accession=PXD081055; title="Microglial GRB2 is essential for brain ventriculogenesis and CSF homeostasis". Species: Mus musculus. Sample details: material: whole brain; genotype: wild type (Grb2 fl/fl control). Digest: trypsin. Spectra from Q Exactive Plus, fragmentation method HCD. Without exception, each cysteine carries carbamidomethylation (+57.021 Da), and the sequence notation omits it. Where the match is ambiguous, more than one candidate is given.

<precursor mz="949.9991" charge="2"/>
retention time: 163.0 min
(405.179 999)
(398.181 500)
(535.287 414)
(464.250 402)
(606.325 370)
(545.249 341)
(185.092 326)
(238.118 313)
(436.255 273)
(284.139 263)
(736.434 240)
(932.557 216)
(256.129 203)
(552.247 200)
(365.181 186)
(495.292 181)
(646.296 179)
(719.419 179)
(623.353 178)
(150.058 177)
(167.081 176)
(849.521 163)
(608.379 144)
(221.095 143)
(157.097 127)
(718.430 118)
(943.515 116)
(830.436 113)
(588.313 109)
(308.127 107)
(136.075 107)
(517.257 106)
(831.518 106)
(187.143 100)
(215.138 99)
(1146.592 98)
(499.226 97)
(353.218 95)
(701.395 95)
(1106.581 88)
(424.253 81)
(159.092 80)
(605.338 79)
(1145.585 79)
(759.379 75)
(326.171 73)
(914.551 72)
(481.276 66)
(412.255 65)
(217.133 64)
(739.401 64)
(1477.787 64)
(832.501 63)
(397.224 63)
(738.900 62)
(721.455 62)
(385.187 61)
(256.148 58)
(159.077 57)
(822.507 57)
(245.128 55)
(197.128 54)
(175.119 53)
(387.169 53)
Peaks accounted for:
150.058: y1+
221.095: y2+
308.127: y3+
405.179: y4+
552.247: y5+
481.276: b5+
623.353: b7+
736.434: b8+
849.521: b9+
387.169: y4-H2O+
365.181: b4-NH3+
464.250: b5-NH3+
535.287: b6-NH3+
605.338: b7-H2O+
606.325: b7-NH3+
718.430: b8-H2O+
932.557: b10-H2O+
1477.787: b14-NH3+
157.097: int(VG)
159.077: int(SA)
167.081: int(PS-H2O)
185.092: int(PS)
187.143: int(IT-CO)
197.128: int(PV)
215.138: int(IT)
217.133: int(FP-CO)
238.118: int(PSA-H2O)
245.128: int(FP)
256.129: int(PSA)
284.139: int(PW)
353.218: int(PVGV)
385.187: int(TPW)
398.181: int(PWN)
424.253: int(PVGVA)
495.292: int(PVGVAA)
499.226: int(TPWN)
545.249: int(PWNF)
159.092: imm W
Assignment: QPVGVAAIITPWNFPSAM
Estimated confidence: 0.99
Modified residues: none
Chemical formula: C89H135N21O23S
Precursor error: +4.0 ppm
Intensity explained: 74%
Backbone bonds with an ion: 9 of 17
Protein match: Succinate-semialdehyde dehydrogenase, mitochondrial (Aldh5a1, Q8BWF0)
Protein positions: 181-198
Species: Mus musculus
Observed mass: 1897.984 Da
Cleavage: one end was not made by the enzyme
Order taken from the database: Q1-V5, T10-N13